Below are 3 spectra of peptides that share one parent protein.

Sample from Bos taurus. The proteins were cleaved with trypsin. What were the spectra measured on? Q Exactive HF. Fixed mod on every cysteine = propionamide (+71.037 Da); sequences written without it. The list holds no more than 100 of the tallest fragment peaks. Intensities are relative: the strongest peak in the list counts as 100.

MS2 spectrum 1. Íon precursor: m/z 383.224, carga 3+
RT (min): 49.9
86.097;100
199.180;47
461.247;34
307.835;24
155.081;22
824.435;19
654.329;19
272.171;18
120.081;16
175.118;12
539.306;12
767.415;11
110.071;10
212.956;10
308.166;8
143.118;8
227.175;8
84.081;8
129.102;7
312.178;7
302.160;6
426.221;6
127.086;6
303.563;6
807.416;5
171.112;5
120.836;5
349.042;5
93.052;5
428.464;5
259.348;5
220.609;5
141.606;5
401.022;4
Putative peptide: LLPGLDLNHR
Reliability: firm, 99%
Assigned peaks: 86.097 is immonium L/I | 199.180 is a2 | 461.247 is y8^2 | 307.835 is y8^3 | 155.081 is internal PG | 824.435 is y7 | 654.329 is y5 | 175.118 is y1 | 539.306 is y4 | 767.415 is y6 | 110.071 is immonium H | 143.118 is internal GL-CO | 227.175 is b2 | 312.178 is y2 | 426.221 is y3 | 127.086 is internal PG-CO | 807.416 is y7-NH3 | 171.112 is internal GL

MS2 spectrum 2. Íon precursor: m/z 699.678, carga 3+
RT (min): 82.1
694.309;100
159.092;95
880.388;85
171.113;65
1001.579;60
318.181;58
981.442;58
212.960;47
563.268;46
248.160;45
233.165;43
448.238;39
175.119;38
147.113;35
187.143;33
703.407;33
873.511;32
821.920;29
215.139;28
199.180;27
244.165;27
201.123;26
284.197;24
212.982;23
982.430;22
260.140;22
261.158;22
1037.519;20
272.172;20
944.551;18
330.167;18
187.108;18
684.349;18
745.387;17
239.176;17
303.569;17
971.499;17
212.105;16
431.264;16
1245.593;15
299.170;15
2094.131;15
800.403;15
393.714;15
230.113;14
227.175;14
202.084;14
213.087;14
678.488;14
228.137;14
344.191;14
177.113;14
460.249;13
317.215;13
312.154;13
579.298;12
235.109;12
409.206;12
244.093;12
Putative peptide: AVFIQTLDDLTWMDAETK
Reliability: firm, 99%
Assigned peaks: 694.309 is y6 | 159.092 is immonium W | 880.388 is y7 | 171.113 is b2 | 318.181 is b3 | 981.442 is y8 | 563.268 is y5 | 248.160 is y2 | 448.238 is y4 | 147.113 is y1 | 330.167 is internal TLD | 431.264 is b4 | 312.154 is internal TLD-H2O

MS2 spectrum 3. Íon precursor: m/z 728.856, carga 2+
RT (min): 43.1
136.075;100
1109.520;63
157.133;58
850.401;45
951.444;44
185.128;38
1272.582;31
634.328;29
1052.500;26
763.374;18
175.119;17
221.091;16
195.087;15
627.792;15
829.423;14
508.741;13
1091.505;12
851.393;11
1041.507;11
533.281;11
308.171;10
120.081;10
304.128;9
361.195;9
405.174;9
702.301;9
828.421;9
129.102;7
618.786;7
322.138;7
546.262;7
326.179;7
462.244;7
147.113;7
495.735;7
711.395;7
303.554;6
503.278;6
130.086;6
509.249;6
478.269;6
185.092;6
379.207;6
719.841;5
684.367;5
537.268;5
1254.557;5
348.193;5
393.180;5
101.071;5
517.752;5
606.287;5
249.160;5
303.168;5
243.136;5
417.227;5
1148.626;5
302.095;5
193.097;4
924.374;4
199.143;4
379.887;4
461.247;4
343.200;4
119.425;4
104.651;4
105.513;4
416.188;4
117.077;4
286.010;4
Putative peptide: ALYGTTSETATWR
Reliability: firm, 99%
Assigned peaks: 136.075 is immonium Y | 1109.520 is y10 | 157.133 is a2 | 850.401 is y7 | 951.444 is y8 | 185.128 is b2 | 1272.582 is y11 | 634.328 is y5 | 1052.500 is y9 | 763.374 is y6 | 175.119 is y1 | 221.091 is internal YG | 627.792 is y11-H2O^2 | 1091.505 is y10-H2O | 533.281 is y4 | 304.128 is internal YGT-H2O | 361.195 is y2 | 322.138 is internal YGT | 546.262 is y10-H2O^2 | 462.244 is y3 | 719.841 is parent-H2O^2 | 1254.557 is y11-H2O | 348.193 is b3 | 517.752 is y9-H2O^2 | 193.097 is internal YG-CO

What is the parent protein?
Neprilysin (MME, E1BPL8).

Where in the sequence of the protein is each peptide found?
ALYGTTSETATWR (397-409), AVFIQTLDDLTWMDAETK (449-466), LLPGLDLNHR (674-683).

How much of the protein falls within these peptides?
The protein has 750 residues and they cover 41 of them (5%).